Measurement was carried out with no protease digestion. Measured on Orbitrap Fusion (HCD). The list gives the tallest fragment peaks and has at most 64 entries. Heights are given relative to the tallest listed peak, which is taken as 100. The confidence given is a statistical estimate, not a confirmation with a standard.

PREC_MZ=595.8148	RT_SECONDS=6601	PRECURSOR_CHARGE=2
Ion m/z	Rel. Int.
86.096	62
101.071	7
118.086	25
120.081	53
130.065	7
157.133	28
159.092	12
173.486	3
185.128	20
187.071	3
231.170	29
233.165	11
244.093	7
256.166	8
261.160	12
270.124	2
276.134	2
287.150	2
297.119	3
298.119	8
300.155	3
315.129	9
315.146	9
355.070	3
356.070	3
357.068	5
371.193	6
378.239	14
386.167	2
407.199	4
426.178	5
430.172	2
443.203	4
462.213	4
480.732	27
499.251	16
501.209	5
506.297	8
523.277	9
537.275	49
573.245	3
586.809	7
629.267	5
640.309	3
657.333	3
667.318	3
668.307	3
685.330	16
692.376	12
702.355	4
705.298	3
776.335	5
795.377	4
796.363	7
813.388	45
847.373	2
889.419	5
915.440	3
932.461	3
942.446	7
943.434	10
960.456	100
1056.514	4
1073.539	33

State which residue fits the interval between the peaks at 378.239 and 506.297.
Observed 128.058, residue mass 128.059, matched to glutamine (Q).

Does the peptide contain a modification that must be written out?
No, nothing to report.

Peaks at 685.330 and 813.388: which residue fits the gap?
A difference of 128.058 is observed; it matches glutamine (Q), residue mass 128.059.

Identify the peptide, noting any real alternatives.
1. ALADQWQFLV	very strong

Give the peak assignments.
y1 at 118.086 | y2 at 231.170 | y3 at 378.239 | y4 at 506.297 | y5 at 692.376 | b2 at 185.128 | b3 at 256.166 | b4 at 371.193 | b5 at 499.251 | b6 at 685.330 | b7 at 813.388 | b8 at 960.456 | b9 at 1073.539 | b6-H2O at 667.318 | b6-NH3 at 668.307 | b7-H2O at 795.377 | b7-NH3 at 796.363 | b8-H2O at 942.446 | b8-NH3 at 943.434 | b9-NH3 at 1056.514 | a2 at 157.133 | a6 at 657.333 | a8 at 932.461 | p-H2O++ at 586.809 | int AD at 187.071 | int FL-CO at 233.165 | int DQ at 244.093 | int FL at 261.160 | int QF at 276.134 | int QW-CO at 287.150 | int LAD at 300.155 | int ADQ at 315.129 | int QW at 315.146 | int DQW at 430.172 | int QWQ at 443.203 | int WQF at 462.213 | int ADQW at 501.209 | immonium L/I at 86.096 | immonium Q at 101.071 | immonium F at 120.081 | immonium W at 159.092

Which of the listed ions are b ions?
b2, b3, b4, b5, b6, b7, b8 and b9.